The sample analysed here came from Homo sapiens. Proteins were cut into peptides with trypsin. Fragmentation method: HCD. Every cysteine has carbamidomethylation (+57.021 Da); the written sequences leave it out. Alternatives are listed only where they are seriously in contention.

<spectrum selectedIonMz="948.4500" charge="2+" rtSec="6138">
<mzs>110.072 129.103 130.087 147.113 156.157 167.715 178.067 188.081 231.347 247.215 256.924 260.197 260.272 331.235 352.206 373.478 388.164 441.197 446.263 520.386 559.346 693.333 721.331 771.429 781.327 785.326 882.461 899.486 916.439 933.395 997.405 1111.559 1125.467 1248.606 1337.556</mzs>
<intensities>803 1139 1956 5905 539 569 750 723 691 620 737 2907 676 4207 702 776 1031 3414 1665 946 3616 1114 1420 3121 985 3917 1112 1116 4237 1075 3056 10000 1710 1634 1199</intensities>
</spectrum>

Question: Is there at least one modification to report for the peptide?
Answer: The answer is yes: oxidation on M1.

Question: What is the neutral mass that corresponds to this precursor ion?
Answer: 1894.885 Da [(m/z − 1.00728) × 2].

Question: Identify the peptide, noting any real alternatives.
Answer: M[Oxidation]NGTLDHPDQPDLDAIK - very strong

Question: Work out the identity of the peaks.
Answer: {"Imm-H": 110.072, "y1-H2O": 129.103, "y1-NH3": 130.087, "y1": 147.113, "y2": 260.197, "y3": 331.235, "int. PDLD": 441.197, "y4": 446.263, "y5": 559.346, "b7-CH4SO": 721.331, "y7": 771.429, "b7": 785.326, "y8-NH3": 882.461, "y8": 899.486, "b9": 997.405, "y10": 1111.559, "b10": 1125.467, "b12": 1337.556}

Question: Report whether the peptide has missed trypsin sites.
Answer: Missed sites: 0.